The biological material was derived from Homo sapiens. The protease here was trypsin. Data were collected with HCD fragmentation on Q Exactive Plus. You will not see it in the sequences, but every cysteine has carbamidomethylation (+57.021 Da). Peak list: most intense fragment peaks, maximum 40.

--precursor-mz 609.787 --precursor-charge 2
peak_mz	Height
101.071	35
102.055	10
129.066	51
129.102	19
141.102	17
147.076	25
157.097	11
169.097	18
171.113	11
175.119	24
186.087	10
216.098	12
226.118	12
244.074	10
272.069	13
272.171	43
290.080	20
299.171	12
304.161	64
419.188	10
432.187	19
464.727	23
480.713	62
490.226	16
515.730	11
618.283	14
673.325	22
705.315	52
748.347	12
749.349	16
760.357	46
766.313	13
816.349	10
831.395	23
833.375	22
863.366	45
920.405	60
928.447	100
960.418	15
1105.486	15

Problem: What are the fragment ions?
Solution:
175.119  y1 +R
304.161  y2 +E
419.188  y3 +D
490.226  y4 +A
618.283  y5 +Q
705.315  y6 +S
833.375  y7 +Q
920.405  y8 +S
1105.486  y10 +GQ
171.113  b2 +LG
299.171  b3 +Q
816.349  y7-NH3
515.730  y9-H2O 2+
101.071  immonium Q
102.055  immonium E

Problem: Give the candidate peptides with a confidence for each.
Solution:
* LGQSQSQADER, probability 0.99

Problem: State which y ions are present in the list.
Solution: y1, y2, y3, y4, y5, y6, y7, y8 and y10.